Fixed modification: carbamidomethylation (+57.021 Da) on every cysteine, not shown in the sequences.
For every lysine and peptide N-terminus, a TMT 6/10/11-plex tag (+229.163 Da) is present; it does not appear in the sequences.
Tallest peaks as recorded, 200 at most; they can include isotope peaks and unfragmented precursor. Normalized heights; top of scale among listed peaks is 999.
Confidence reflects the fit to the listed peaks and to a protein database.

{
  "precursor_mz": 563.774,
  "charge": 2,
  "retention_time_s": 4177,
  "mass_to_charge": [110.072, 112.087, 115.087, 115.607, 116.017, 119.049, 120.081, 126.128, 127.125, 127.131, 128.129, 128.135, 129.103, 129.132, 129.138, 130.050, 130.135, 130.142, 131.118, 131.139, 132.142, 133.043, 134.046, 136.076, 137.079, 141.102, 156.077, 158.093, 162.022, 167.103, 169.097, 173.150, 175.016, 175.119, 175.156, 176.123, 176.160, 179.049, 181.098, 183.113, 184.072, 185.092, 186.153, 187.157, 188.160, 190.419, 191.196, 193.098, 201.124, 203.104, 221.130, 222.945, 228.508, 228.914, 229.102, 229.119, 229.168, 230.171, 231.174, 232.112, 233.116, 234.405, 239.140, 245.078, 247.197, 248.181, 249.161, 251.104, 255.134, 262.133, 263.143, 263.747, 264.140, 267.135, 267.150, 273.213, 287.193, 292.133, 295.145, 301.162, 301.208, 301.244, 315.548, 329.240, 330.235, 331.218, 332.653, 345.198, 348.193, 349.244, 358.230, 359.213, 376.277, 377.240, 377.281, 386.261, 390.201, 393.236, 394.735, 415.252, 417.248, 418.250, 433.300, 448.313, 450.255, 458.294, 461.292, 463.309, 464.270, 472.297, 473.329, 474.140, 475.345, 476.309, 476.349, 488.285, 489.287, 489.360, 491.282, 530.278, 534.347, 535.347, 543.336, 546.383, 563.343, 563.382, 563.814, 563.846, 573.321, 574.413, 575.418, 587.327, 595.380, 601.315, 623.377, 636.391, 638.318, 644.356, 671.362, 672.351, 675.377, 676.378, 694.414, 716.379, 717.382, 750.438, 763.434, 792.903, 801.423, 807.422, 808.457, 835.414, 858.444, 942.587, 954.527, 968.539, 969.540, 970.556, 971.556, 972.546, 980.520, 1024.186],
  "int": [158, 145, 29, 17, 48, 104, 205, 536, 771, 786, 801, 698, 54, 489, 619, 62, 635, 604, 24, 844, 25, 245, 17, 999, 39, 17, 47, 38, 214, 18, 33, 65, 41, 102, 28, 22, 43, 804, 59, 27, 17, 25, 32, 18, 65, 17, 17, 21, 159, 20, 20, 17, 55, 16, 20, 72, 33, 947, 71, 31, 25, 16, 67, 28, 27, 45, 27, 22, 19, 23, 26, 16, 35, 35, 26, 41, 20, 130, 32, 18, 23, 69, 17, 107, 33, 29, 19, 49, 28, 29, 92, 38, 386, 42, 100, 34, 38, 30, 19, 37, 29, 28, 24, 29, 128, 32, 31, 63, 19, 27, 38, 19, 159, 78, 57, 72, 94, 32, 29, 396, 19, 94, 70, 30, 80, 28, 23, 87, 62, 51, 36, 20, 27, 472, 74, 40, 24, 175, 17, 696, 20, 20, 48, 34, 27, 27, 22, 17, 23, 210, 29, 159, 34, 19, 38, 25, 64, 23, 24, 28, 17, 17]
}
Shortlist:
- QGDAAYLC (99%)
Intensity explained: 67%; Bonds covered: 7 of 7; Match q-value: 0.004; From protein: Inositol phosphosphingolipids phospholipase C (ISC1, P40015); Position in protein: 196-203; Observed mass: 1125.533 Da; Termini: one end was not made by the enzyme
Marked peaks:
mz,ion
126.128,reporter
127.125,reporter
127.131,reporter
128.129,reporter
128.135,reporter
129.132,reporter
129.138,reporter
130.135,reporter
130.142,reporter
131.139,reporter
132.142,reporter isotope
133.043,imm C(cam)
134.046,imm C(cam) isotope
136.076,imm Y
137.079,imm Y isotope
179.049,y1
230.171,cleaved tag
231.174,cleaved tag isotope
292.133,y2
330.235,a1
348.193,internal AYL
358.230,b1
415.252,b2
530.278,b3
573.321,a4
601.315,b4
644.356,a5
672.351,b5
807.422,a6
835.414,b6

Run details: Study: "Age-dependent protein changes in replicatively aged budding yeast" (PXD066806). Organism(s): Saccharomyces cerevisiae. Experimental condition: strain: BY4743 (diploid); material: isolated nuclei. Digest: trypsin. Spectra from Q Exactive.